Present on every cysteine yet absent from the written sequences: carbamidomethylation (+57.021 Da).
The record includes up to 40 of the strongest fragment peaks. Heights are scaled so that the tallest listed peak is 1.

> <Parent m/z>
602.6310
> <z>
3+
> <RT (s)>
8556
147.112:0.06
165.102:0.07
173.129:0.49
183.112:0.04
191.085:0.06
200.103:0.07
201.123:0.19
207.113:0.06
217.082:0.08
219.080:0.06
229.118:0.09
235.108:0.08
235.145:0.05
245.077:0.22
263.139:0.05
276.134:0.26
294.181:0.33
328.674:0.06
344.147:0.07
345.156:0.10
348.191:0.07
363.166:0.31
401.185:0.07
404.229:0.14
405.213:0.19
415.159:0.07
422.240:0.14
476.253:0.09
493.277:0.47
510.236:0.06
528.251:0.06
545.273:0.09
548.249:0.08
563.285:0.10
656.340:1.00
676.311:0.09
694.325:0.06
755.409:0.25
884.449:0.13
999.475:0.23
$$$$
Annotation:
147.112 → y1
294.181 → y2
422.240 → y3
493.277 → y4
656.340 → y5
328.674 → y5++
755.409 → y6
884.449 → y7
999.475 → y8
201.123 → b2
348.191 → b3
476.253 → b4
563.285 → b5
694.325 → b6
404.229 → y3-H2O
405.213 → y3-NH3
183.112 → b2-H2O
545.273 → b5-H2O
676.311 → b6-H2O
173.129 → a2
191.085 → int. SM-CO
200.103 → int. AQ
207.113 → int. YA-CO
217.082 → int. DE-CO
219.080 → int. SM
229.118 → int. ID
235.108 → int. YA
235.145 → int. VY-CO
245.077 → int. DE
263.139 → int. VY
276.134 → int. FQ
344.147 → int. DEV
345.156 → int. FQS-H2O
363.166 → int. FQS
510.236 → int. YAQF
Suggested sequence: SLFQSMIDEVYAQFK (near certain)
PTMs: none
Elemental formula: C83H124N18O25S
Matched intensity: 94%
From protein: Signal peptide peptidase SppA (B9G79_13295, A0A1Z3NAH7)
Residues: 183-197
Precursor neutral mass: 1804.871 Da
Residues whose order the peaks leave open: S1-L2

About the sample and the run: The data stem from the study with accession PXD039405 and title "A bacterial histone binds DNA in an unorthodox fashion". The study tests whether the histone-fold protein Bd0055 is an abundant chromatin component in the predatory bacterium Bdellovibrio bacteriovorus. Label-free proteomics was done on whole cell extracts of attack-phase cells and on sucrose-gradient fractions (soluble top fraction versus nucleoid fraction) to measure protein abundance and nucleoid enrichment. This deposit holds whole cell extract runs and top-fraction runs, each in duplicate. Conditions of this sample: organism: Bdellovibrio bacteriovorus; material: cells; extract: whole cell extract; method: Q Exactive, HCD, 120 min gradient. The protease used was trypsin. Fragmentation used: HCD.